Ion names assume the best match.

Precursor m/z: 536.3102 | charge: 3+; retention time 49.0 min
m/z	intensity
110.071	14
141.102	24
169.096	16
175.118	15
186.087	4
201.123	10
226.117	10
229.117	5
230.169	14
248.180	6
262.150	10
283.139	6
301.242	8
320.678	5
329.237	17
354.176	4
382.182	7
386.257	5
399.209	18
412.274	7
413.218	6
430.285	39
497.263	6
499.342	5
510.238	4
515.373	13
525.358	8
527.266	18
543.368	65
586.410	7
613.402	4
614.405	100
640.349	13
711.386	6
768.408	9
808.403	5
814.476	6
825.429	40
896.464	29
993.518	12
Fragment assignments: 175.118: y1 +R; 262.150: y2 +S; 399.209: y3 +H; 527.266: y4 +Q; 640.349: y5 +L; 320.678: y5^2; 711.386: y6 +A; 768.408: y7 +G; 825.429: y8 +G; 413.218: y8^2; 896.464: y9 +A; 993.518: y10 +P; 497.263: y10^2; 329.237: b1 +[TMT6plex]-V; 430.285: b2 +T; 543.368: b3 +L; 614.405: b4 +A; 382.182: y3-NH3; 510.238: y4-NH3; 808.403: y8-NH3; 412.274: b2-H2O; 525.358: b3-H2O; 301.242: a1; 515.373: a3; 586.410: a4; 141.102: AP-CO internal; 169.096: AP internal; 186.087: AGG internal; 226.117: PAG internal; 283.139: PAGG internal; 354.176: PAGGA internal; 110.071: immonium H; 230.169: intact tag
Candidates, best first:
#1 [TMT6plex]-VTLAPAGGALQHSR: confident, 99%
PTMs: a TMT 6/10/11-plex tag on the N-terminus; Elemental formula: C67[13C]4H120N21[15N]O20; Calculated monoisotopic mass: 1605.9154 Da; Precursor error: -4.1 ppm; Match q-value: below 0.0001; Protein match: Insulin receptor substrate 2 (Irs2, P81122); Location: 413-426; Organism: Mus musculus; Neutral mass: 1605.909 Da; Order not shown by the fragments: none

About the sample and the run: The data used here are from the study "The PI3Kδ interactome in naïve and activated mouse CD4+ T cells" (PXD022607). Biological source: Mus musculus. Affinity purification of biotin-tagged PI3K p110δ from primary mouse CD4+ T cells, compared with control purifications from BirA-only mice, identifies the p110δ interactome. Purifications from unstimulated and TCR-stimulated cells were compared, and the interactome of naïve CD4+ T cells was compared with that of IL-2-expanded T cell blasts. Three independent experiments were TMT10plex-labelled and pooled. Conditions of this sample: material: CD4+ T cell blasts; extract: streptavidin affinity purification; mixed: p110δ-AviTag vs control pull-down, unstimulated vs TCR-stimulated. Proteolytic enzyme: trypsin. The measurements used Q Exactive Plus as the mass spectrometer and HCD for fragmentation.